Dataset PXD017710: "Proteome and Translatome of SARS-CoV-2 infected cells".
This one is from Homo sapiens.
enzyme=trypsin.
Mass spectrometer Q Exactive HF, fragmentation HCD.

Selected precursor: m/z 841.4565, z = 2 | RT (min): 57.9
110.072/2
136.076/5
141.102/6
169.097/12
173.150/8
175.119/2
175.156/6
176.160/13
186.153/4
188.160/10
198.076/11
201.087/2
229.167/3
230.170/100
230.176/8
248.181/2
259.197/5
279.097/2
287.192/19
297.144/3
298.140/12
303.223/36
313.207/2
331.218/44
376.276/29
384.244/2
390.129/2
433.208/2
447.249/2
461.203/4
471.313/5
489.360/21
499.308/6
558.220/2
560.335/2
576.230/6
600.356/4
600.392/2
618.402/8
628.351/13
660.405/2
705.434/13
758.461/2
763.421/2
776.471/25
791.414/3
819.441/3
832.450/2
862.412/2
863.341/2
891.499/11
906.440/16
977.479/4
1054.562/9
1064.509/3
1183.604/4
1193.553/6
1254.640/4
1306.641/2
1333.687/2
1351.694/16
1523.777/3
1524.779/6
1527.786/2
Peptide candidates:
  (+229.16)-TPAQ(+0.98)YDASELK(+229.16), probability 99%
Monoisotopic mass: 1680.8976 Da
Precursor mass error: +0.5 ppm
Matched intensity: 77%
Bond coverage: 10 of 10
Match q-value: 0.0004
Precursor neutral mass: 1680.898 Da
Order not shown by the fragments: none
What each peak is: 136.076 imm. Y, 141.102 int PA-CO, 169.097 int PA, 201.087 int AQ(+0.98), 230.170 cleaved tag, 279.097 int YD, 298.140 int PAQ(+0.98), 303.223 a1, 331.218 b1, 376.276 y1, 461.203 int PAQ(+0.98)Y, 471.313 a3, 489.360 y2, 499.308 b3, 576.230 int PAQ(+0.98)YD, 600.356 a4, 600.392 y3-H2O, 618.402 y3, 628.351 b4, 705.434 y4, 758.461 y5-H2O, 763.421 a5, 776.471 y5, 791.414 b5, 832.450 p-H2O++, 891.499 y6, 906.440 b6, 977.479 b7, 1054.562 y7, 1064.509 b8, 1183.604 y8, 1193.553 b9, 1254.640 y9, 1306.641 b10, 1333.687 y10-H2O, 1351.694 y10